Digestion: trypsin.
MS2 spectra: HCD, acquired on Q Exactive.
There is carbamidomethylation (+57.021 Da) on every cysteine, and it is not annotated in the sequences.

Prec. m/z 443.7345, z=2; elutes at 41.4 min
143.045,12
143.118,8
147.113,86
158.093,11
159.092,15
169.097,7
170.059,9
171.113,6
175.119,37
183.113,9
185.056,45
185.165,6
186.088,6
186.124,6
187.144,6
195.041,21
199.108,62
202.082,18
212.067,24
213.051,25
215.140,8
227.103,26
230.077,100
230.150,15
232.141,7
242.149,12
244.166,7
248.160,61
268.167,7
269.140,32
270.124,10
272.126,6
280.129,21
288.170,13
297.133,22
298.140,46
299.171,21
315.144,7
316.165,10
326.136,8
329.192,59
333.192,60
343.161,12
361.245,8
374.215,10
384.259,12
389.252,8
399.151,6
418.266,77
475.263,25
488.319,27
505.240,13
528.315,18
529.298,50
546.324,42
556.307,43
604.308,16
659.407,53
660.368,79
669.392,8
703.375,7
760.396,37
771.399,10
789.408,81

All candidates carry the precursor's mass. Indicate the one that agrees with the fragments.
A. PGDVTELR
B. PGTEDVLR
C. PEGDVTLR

PEGDVTLR, labeled C.

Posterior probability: 98%
Peaks accounted for: y7 (789.408) | y6 (660.368) | a2 (199.108) | y1 (175.119) | y4 (488.319) | b2 (227.103) | y1-NH3 (158.093) | y7-H2O (771.399) | y3 (389.252) | b4 (399.151) | int. GDV (272.126)